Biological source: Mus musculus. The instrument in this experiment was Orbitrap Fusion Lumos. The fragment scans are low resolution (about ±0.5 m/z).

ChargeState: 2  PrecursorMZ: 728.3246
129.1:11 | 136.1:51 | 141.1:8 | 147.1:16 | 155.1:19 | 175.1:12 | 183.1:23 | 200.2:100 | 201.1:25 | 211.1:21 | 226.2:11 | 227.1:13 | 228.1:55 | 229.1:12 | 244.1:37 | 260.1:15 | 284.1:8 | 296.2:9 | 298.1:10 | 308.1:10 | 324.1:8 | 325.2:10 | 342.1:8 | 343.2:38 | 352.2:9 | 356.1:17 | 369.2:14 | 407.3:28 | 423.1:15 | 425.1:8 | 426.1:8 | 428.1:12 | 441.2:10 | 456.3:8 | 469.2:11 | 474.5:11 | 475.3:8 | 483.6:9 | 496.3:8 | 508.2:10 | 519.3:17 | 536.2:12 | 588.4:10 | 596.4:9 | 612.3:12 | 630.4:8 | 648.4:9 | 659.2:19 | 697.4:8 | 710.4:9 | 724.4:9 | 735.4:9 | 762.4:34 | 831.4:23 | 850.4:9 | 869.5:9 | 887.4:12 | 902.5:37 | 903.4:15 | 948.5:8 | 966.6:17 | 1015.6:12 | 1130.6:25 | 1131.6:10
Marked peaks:
y1-H2O+	129.1
imm Y	136.1
y1+	147.1
a2+	200.2
b2-NH3+	211.1
y2-H2O+	226.2
y2-NH3+	227.1
b2+	228.1
y2+	244.1
b3-H2O+	325.2
b3+	343.2
y3+	407.3
b4+	456.3
y4-NH3+	519.3
y4+	536.2
b6-H3PO4+	596.4
y6+	762.4
y7-H3PO4+	831.4
y8-H3PO4+	902.5
y8-H3PO4+ 13C	903.4
y9-H3PO4+	1015.6
y10-H3PO4+	1130.6
y10-H3PO4+ 13C	1131.6
Proposed peptide: NLDLAS[Phospho]PEEYPK
Confidence: confident
Monoisotopic mass: 1454.6330 Da | Intensity explained: 56% | Bonds covered: 8 of 11 | Protein match: Protein PALS1 (Pals1, Q9JLB2) | Observed mass: 1454.635 Da | Order not shown by the fragments: N1-L2, A5-S6, P7-E8